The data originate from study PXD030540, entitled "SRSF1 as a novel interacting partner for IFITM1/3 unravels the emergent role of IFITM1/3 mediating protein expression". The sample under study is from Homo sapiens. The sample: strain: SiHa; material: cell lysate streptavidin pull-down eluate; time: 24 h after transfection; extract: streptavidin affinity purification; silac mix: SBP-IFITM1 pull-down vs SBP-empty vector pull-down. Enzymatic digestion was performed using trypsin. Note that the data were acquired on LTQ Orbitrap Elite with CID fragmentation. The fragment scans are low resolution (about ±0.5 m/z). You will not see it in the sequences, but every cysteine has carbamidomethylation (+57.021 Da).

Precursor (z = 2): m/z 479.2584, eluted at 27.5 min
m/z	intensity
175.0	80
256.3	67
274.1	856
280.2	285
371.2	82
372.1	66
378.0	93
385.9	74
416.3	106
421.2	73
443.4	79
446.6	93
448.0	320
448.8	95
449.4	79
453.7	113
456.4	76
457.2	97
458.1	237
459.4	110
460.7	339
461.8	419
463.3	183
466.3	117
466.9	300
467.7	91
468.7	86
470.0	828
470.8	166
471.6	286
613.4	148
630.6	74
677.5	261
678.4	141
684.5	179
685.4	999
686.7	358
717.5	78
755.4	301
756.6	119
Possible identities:
1. TTAAFQQGK(+6.02) | secure, 98%
PTMs: a heavy SILAC label on K9
Precursor error: -0.0 ppm
Matched intensity: 32%
Cleavages seen: 4 of 8
From protein: U1 small nuclear ribonucleoprotein C (SNRPC, P09234)
Position in protein: 53-61
Taxon: Homo sapiens
Precursor neutral mass: 956.502 Da
Order not shown by the fragments: Q6-K9
Assigned peaks:
175.0	80	a(2)
256.3	67	b(3)-H2O
274.1	856	b(3)
280.2	285	?
371.2	82	?
372.1	66	?
378.0	93	?
385.9	74	?
416.3	106	?
421.2	73	?
443.4	79	?
446.6	93	?
448.0	320	?
448.8	95	?
449.4	79	y(4)-NH3
453.7	113	?
456.4	76	?
457.2	97	?
458.1	237	?
459.4	110	?
460.7	339	?
461.8	419	?
463.3	183	?
466.3	117	y(4)
466.9	300	?
467.7	91	?
468.7	86	?
470.0	828	parent-H2O^2
470.8	166	?
471.6	286	?
613.4	148	y(5)
630.6	74	?
677.5	261	?
678.4	141	?
684.5	179	y(6)
685.4	999	?
686.7	358	?
717.5	78	?
755.4	301	y(7)
756.6	119	y(7) iso1